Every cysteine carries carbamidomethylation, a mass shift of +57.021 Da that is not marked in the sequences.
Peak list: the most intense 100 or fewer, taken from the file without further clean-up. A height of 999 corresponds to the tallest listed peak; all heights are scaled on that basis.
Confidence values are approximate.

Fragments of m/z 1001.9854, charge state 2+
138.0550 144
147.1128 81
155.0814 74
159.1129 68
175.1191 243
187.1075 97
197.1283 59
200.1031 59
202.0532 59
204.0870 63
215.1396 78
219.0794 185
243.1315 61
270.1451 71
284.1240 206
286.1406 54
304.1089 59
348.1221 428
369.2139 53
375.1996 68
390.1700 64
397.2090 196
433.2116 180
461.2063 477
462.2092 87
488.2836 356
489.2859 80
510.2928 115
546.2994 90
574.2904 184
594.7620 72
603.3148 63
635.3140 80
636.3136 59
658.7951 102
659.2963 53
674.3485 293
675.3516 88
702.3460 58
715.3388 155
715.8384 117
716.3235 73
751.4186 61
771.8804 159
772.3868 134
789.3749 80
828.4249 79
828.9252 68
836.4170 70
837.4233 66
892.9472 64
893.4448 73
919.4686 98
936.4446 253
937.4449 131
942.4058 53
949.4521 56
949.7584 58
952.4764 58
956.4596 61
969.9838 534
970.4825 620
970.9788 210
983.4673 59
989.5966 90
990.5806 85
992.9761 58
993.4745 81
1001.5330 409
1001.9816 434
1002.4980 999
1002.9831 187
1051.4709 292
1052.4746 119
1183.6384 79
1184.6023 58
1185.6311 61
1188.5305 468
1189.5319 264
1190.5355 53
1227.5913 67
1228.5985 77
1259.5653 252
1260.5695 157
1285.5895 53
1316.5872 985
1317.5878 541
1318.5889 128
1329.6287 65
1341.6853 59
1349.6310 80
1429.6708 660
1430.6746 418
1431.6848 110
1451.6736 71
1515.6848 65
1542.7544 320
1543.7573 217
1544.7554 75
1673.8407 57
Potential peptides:
#1 AM(ox)EIILGAHDFDADLAER, probability 0.99
Modifications: oxidation on M2
Chemical formula: C86H135N23O30S
Theoretical neutral mass: 2001.9466 Da
Mass error: +4.8 ppm
Share of listed intensity explained: 74%
Bond coverage: 15 of 17
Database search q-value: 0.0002
Precursor neutral mass: 2001.956 Da
Matched peaks: 175.1191 y1 +R; 375.1996 y3 +AE; 488.2836 y4 +L; 603.3148 y5 +D; 674.3485 y6 +A; 789.3749 y7 +D; 936.4446 y8 +F; 1051.4709 y9 +D; 1188.5305 y10 +H; 594.7620 y10(2+); 1259.5653 y11 +A; 1316.5872 y12 +G; 658.7951 y12(2+); 1429.6708 y13 +L; 715.3388 y13(2+); 1542.7544 y14 +I; 771.8804 y14(2+); 828.4249 y15(2+) +I; 892.9472 y16(2+) +E; 219.0794 b2 +AM(ox); 348.1221 b3 +E; 461.2063 b4 +I; 574.2904 b5 +I; 1329.6287 b12; 1515.6848 b14 +AD; 155.0814 b2-CH4SO; 284.1240 b3-CH4SO; 397.2090 b4-CH4SO; 510.2928 b5-CH4SO; 1451.6736 b14-CH4SO; 433.2116 a4; 546.2994 a5; 969.9838 parent-CH4SO(2+); 992.9761 parent-H2O(2+); 993.4745 parent-NH3(2+); 1001.9816 parent(2+); 390.1700 internal M(ox)EI; 462.2092 b4 13C; 489.2859 y4 13C; 659.2963 y12(2+) 13C; 675.3516 y6 13C; 715.8384 y13(2+) 13C; 772.3868 y14(2+) 13C; 828.9252 y15(2+) 13C; 893.4448 y16(2+) 13C; 937.4449 y8 13C; 970.4825 parent-CH4SO(2+) 13C; 970.9788 parent-CH4SO(2+) 13C2; 1052.4746 y9 13C; 1189.5319 y10 13C; 1190.5355 y10 13C2; 1260.5695 y11 13C; 1317.5878 y12 13C; 1318.5889 y12 13C2; 1430.6746 y13 13C; 1431.6848 y13 13C2; 1543.7573 y14 13C; 1544.7554 y14 13C2

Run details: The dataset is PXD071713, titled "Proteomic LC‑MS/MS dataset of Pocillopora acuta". Sample origin: Pocillopora acuta. The sample: material: whole larvae (pool of 10); time: planula larva. Digestion enzyme: trypsin. The measurements used Q Exactive HF as the mass spectrometer and HCD for fragmentation.